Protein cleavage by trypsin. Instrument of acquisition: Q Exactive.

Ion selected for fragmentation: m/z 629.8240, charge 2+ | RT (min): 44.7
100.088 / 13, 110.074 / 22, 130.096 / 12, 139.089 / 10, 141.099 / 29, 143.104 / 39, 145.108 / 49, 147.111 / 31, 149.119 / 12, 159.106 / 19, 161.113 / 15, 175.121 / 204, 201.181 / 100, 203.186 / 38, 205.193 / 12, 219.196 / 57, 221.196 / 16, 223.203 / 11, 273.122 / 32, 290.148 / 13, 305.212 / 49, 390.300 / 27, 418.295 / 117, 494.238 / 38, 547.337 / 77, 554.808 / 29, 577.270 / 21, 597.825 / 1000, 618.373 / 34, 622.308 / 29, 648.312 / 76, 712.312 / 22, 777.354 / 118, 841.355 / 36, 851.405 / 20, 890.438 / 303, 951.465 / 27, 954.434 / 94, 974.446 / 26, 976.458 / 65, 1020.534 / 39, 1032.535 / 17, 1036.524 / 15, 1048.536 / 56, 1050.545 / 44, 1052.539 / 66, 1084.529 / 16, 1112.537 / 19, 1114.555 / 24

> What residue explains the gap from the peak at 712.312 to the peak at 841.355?
The difference is 129.043, which corresponds to glutamate (E), residue mass 129.043.

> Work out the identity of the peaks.
mz,ion
597.825,parent-CH4SO++
175.121,y1
777.354,y7-CH4SO
418.295,b1
547.337,b2
648.312,y6-CH4SO
305.212,intact tag
1020.534,b7-CH4SO
494.238,y4
841.355,y7
618.373,b3
273.122,y2-NH3
390.300,a1
712.312,y6
1084.529,b7
290.148,y2

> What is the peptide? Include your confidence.
[+304.2054]-LEAM[+15.9949]GFDR
P(correct): 99%

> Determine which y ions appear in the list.
y1, y2, y4, y6 and y7.

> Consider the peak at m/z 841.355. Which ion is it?
mz=841.355; ion=y7; description=the last 7 residues (EAMGFDR), charge 1+

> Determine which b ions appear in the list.
b1, b2, b3 and b7.